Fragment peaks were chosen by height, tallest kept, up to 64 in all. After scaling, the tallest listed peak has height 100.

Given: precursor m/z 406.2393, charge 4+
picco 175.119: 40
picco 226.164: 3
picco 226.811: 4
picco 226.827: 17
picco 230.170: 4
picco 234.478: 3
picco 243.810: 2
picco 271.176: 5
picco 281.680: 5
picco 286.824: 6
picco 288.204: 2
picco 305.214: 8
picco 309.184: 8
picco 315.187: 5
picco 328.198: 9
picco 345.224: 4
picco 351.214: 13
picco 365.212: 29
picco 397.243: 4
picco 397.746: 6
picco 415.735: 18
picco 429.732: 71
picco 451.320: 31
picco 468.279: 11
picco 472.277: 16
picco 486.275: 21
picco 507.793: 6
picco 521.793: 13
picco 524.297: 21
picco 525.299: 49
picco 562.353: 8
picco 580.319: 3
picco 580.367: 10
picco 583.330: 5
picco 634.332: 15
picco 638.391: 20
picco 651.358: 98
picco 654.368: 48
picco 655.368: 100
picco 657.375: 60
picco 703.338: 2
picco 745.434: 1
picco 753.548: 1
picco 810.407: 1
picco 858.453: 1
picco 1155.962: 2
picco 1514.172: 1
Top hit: [+304.2071]-RMHELAEK[+304.2071], 95%
Chemical formula: C58[13C]14H122N16[15N]4O19S
Calculated mass: 1620.9267 Da
Precursor error: +0.9 ppm
Bond coverage: 5 of 7
Precursor neutral mass: 1620.928 Da
Residues whose order the peaks leave open: R1-H3
Matched peaks:
- y(1)^2, 226.164
- b(3)^3, 243.810
- y(2)-H2O^2, 281.680
- b(4)^3, 286.824
- cleaved tag, 305.214
- b(3)^2, 365.212
- b(4)^2, 429.732
- y(1), 451.320
- b(5)^2, 486.275
- b(6)^2, 521.793
- y(2)-H2O, 562.353
- y(2), 580.367
- b(4), 858.453

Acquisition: Proteolysis: trypsin. Run on Orbitrap Fusion Lumos.